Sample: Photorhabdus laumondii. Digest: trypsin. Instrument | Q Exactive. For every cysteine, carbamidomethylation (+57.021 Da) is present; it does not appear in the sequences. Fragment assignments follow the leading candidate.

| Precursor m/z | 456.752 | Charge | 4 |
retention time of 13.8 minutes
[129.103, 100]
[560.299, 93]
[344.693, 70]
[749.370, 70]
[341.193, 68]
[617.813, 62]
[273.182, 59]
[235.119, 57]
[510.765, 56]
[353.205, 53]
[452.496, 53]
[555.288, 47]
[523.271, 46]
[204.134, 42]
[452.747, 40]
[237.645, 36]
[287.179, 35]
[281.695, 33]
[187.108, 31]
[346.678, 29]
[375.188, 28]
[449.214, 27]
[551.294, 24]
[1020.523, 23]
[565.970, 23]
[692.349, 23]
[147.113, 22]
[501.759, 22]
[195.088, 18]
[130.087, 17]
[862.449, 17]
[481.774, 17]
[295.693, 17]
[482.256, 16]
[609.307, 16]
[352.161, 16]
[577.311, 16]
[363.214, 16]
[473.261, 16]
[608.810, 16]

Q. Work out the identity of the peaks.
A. 129.103 = b2²⁺, 130.087 = y1-NH3, 147.113 = y1, 187.108 = y2-NH3, 195.088 = int(GH), 204.134 = y2, 235.119 = int(PH), 237.645 = b4-NH3²⁺, 287.179 = b5-NH3²⁺, 295.693 = b5²⁺, 341.193 = y3, 344.693 = b6-NH3²⁺, 346.678 = y6²⁺, 352.161 = int(HVN[Deamidated]), 353.205 = b6²⁺, 363.214 = int(KPH), 375.188 = y7²⁺, 449.214 = int(PHVN[Deamidated]), 452.496 = p-NH3⁴⁺, 452.747 = p-NH3⁴⁺ 13C, 473.261 = b9-NH3²⁺, 481.774 = b9²⁺, 482.256 = y9²⁺, 501.759 = y10-H2O²⁺, 510.765 = y10²⁺, 523.271 = y15³⁺, 551.294 = y11-H2O²⁺, 555.288 = y5, 560.299 = y11²⁺, 565.970 = y16³⁺, 608.810 = y12-H2O²⁺, 609.307 = y12-H2O²⁺ 13C, 617.813 = y12²⁺, 692.349 = y6, 749.370 = y7, 862.449 = y8, 1020.523 = y10

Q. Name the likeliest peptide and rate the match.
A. KKPHVN[Deamidated]VGTIGHVDHGK
Assignment confidence: 99%
Alternatives: n/a

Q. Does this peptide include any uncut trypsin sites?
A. The chain stayed uncut after K1, which makes 1.

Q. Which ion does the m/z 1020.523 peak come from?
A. m/z 1020.523 is due to y10, that is, the last 10 residues (GTIGHVDHGK), charge 1+.

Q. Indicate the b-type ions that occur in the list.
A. b2, b5, b6 and b9.